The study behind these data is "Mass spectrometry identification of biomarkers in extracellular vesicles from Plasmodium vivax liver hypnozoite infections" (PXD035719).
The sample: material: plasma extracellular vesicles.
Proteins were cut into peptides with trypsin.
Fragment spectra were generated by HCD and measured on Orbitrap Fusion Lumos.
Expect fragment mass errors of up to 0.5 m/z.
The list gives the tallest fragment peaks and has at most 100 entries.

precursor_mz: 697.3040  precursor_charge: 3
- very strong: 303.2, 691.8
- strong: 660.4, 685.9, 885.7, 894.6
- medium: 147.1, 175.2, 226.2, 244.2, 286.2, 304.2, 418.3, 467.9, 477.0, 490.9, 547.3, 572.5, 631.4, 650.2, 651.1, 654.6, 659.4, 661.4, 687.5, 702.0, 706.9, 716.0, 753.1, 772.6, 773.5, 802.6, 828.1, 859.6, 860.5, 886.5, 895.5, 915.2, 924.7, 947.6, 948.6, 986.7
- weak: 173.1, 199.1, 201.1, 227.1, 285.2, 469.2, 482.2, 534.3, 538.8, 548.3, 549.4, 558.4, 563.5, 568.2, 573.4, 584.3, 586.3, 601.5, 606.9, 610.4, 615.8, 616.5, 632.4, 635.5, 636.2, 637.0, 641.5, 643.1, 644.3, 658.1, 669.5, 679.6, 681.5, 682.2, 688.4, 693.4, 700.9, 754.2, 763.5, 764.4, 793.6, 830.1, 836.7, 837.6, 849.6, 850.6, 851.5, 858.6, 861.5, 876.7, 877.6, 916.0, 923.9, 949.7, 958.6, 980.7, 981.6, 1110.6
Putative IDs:
* ENENVINEYSSILEDQR with a calcium ion in place of two protons (+37.947 Da); the site is not settled 90%
Annotated peaks:
| m/z | ion |
|---|---|
| 175.2 | y1 |
| 303.2 | y2 |
| 418.3 | y3 |
| 547.3 | y4 |
| 660.4 | y5 |
| 860.5 | y7 |
| 947.6 | y8 |
| 1110.6 | y9 |
| 859.6 | y14²⁺ |
| 244.2 | b2 |
| 586.3 | b5 |
| 894.6 | b15²⁺ |
| 226.2 | b2-H2O |
| 568.2 | b5-H2O |
| 885.7 | b15-H2O²⁺ |
| 548.3 | y4 iso1 |
| 661.4 | y5 iso1 |
| 861.5 | y7 iso1 |
| 948.6 | y8 iso1 |